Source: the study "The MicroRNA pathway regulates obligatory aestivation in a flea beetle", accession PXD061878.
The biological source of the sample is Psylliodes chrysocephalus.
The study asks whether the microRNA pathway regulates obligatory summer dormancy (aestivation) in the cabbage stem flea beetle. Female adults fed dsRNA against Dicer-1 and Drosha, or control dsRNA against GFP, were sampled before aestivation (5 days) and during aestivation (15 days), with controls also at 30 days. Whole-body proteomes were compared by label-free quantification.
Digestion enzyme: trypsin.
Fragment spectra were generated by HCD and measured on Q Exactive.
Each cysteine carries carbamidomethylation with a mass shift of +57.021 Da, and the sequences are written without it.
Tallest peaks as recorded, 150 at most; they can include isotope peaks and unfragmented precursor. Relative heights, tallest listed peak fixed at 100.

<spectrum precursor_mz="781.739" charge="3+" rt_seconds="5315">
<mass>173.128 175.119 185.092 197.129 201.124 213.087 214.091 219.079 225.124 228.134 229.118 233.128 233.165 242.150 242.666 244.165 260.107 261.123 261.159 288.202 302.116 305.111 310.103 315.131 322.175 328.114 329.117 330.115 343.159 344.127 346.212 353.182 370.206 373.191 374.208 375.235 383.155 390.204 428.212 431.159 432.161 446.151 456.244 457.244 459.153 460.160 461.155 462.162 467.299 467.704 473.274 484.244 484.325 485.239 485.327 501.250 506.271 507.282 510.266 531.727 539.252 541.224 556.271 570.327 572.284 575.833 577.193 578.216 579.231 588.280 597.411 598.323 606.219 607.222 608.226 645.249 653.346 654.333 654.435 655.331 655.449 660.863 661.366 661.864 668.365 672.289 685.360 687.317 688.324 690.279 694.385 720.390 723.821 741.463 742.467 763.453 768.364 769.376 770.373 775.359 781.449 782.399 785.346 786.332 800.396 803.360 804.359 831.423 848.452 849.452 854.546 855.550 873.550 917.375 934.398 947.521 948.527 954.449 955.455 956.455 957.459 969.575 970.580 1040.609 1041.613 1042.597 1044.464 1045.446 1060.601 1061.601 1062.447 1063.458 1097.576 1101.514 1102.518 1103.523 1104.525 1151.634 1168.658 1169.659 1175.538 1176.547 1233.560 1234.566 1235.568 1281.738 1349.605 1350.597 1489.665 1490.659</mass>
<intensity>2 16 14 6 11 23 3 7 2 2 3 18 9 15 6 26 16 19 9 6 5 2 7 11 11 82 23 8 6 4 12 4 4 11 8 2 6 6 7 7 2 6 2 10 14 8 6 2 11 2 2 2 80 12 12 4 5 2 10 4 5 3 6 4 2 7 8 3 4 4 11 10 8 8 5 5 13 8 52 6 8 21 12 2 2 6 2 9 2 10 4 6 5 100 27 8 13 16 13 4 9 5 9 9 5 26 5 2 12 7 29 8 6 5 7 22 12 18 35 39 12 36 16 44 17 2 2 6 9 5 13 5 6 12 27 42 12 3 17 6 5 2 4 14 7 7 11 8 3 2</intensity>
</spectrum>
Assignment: MSENDLLMQLQADISGIPVIR
Estimated confidence: high, 99%
Other contenders: none
Monoisotopic mass: 2342.1974 Da; Share of listed intensity explained: 41%; Cleavages seen: 16 of 20; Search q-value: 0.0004; Taxon: Psylliodes chrysocephalus; Precursor neutral mass: 2342.195 Da; Stretches of unproven order: M1-S2, E3-D5, P18-V19
Marked peaks: y1 = 175.119; y2 = 288.202; y4 = 484.325; y4²⁺ = 242.666; y5 = 597.411; y6 = 654.435; y7 = 741.463; y8 = 854.546; y9 = 969.575; y10 = 1040.609; y11 = 1168.658; y12 = 1281.738; b2 = 219.079; b5 = 577.193; b6 = 690.279; b7 = 803.360; b8 = 934.398; b9 = 1062.447; b10 = 1175.538; b13 = 1489.665; y4-NH3 = 467.299; y11-NH3 = 1151.634; y11-H2O²⁺ = 575.833; y20-H2O²⁺ = 1097.576; b3-H2O = 330.115; b7-H2O = 785.346; b7-NH3 = 786.332; b8-NH3 = 917.375; internal QAD = 315.131; internal NDL = 343.159; internal QLQ = 370.206; internal LMQ = 373.191; internal LQAD = 428.212; internal SEND = 446.151; internal NDLL = 456.244; internal MQLQ = 501.250; y4 13C = 485.327; y7 13C = 742.467; b7 13C = 804.359; y8 13C = 855.550; y9 13C = 970.580; y10 13C = 1041.613; b9 13C = 1063.458; y11 13C = 1169.659; b10 13C = 1176.547; b13 13C = 1490.659